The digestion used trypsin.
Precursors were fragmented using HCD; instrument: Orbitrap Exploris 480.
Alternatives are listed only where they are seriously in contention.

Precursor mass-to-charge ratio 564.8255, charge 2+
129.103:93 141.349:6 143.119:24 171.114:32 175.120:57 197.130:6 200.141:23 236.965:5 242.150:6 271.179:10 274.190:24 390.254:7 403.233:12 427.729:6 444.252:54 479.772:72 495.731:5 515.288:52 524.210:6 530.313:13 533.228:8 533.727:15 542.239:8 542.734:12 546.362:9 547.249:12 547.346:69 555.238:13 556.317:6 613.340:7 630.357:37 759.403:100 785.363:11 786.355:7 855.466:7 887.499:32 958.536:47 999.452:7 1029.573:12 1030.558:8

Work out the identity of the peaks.
175.12: y1 | 274.19: y2 | 403.23: y3 | 630.36: y5 | 759.40: y6 | 887.50: y7 | 444.25: y7²⁺ | 958.54: y8 | 479.77: y8²⁺ | 1029.57: y9 | 515.29: y9²⁺ | 171.11: b2 | 242.15: b3 | 613.34: b6 | 855.47: b8 | 143.12: a2 | 556.32: p-NH3²⁺ | 200.14: internal AK | 271.18: internal AAK

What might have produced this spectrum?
{"VAAKENIEVR": "secure"}

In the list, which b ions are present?
b2, b3, b6 and b8.